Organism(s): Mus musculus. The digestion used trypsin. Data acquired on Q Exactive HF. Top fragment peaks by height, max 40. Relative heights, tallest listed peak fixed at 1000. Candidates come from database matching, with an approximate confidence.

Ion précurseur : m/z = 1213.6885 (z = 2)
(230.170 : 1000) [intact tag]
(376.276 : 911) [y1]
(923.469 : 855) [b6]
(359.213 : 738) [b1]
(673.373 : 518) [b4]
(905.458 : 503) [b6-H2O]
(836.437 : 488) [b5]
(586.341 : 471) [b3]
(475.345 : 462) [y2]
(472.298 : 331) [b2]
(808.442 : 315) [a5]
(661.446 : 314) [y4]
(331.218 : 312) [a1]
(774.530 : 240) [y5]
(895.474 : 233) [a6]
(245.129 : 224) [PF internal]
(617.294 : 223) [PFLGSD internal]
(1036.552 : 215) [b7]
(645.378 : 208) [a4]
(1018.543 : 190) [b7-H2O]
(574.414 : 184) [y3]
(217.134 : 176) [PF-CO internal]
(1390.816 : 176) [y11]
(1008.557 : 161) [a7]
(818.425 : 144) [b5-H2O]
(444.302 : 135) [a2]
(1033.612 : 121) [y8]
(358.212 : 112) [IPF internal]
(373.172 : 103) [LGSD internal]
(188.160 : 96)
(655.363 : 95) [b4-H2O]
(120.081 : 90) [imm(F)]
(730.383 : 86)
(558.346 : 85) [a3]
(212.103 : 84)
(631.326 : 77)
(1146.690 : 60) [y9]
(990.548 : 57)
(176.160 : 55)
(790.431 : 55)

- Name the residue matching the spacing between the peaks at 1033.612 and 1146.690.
  The match is leucine or isoleucine (L/I): gap 113.078, residue mass 113.084.

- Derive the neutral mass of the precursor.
  Using (m/z − 1.00728) × 2, the mass is 2425.362 Da.

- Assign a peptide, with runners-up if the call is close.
  (tmt)-ELNSYSIPFLGSDISVVK(tmt) [near certain]